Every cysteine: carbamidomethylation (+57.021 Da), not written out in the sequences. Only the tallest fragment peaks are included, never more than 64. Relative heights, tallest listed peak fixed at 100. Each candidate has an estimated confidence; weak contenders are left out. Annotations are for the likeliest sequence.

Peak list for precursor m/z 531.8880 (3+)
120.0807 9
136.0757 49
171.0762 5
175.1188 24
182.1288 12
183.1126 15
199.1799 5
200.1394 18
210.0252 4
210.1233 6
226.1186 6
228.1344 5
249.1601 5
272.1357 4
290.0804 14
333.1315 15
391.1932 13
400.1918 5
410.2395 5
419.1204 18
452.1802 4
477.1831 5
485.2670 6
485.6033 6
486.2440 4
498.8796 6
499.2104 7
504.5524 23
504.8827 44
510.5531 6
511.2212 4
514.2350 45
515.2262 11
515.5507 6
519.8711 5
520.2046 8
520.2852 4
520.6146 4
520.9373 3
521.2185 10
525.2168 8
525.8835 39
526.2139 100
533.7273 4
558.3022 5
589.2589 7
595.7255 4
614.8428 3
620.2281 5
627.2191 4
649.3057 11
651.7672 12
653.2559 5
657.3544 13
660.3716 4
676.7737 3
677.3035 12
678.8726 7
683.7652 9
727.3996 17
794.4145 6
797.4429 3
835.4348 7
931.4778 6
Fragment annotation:
ion	m/z
y_1	175.1188
y_3	391.1932
y_5	653.2559
y_10^2+	627.2191
y_11^2+	683.7652
b_2	228.1344
y_5-CH4SO	589.2589
y_11-CH4SO^2+	651.7672
b_2-H2O	210.1233
a_2	200.1394
prec-CH4SO^3+	510.5531
prec-H2O^3+	525.8835
prec-NH3^3+	526.2139
immonium Y	136.0757
Peptide call: QVLGNDYIM[Oxidation]DSER and a calcium ion in place of two protons (+37.947 Da), position not fixed by the fragments - 0.25 / something unlisted - 0.75
Measured neutral mass: 1592.642 Da

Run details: The sample comes from Synechocystis sp. PCC 6803 substr. GT-S. The study aims to model the structure of the cyanobacterial phycobilisome core and its coupling to the photosystems. Isolated phycobilisome core preparations were cross-linked with an isotope-coded cross-linker, and the cross-links were identified by mass spectrometry. The cross-link restraints were combined with homology modeling. The enzyme used for digestion was trypsin. MS/MS acquired on Q Exactive HF.